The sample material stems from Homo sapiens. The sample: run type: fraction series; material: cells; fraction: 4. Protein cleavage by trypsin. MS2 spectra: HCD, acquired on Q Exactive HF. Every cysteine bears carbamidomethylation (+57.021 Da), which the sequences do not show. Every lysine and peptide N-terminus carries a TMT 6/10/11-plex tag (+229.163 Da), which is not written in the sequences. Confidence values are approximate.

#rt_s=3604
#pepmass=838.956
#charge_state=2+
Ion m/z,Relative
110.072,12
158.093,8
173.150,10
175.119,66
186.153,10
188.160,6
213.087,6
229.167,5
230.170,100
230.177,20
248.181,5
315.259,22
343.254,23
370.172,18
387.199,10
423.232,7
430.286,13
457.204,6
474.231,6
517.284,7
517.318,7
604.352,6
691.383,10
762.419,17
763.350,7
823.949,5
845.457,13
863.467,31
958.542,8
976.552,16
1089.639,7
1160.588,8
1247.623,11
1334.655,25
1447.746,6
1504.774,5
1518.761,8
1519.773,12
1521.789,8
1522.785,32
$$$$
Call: LSSSSATLLNSPDR (99%)
PTMs: only the fixed ones; Molecular formula: C67[13C]4H122N19[15N]O26; Theoretical neutral mass: 1675.8944 Da; Matched intensity: 72%; Bond coverage: 12 of 13; Species: Homo sapiens; Neutral mass: 1675.897 Da; Order not fixed by the main ion series: P12-D13
Annotation: 175.119 y1 | 387.199 y3 | 474.231 y4 | 1160.588 y11 | 1247.623 y12 | 1334.655 y13 | 343.254 b1 | 430.286 b2 | 517.318 b3 | 604.352 b4 | 691.383 b5 | 762.419 b6 | 863.467 b7 | 976.552 b8 | 1089.639 b9 | 158.093 y1-NH3 | 370.172 y3-NH3 | 457.204 y4-NH3 | 845.457 b7-H2O | 958.542 b8-H2O | 315.259 a1 | 213.087 internal PD | 230.170 intact tag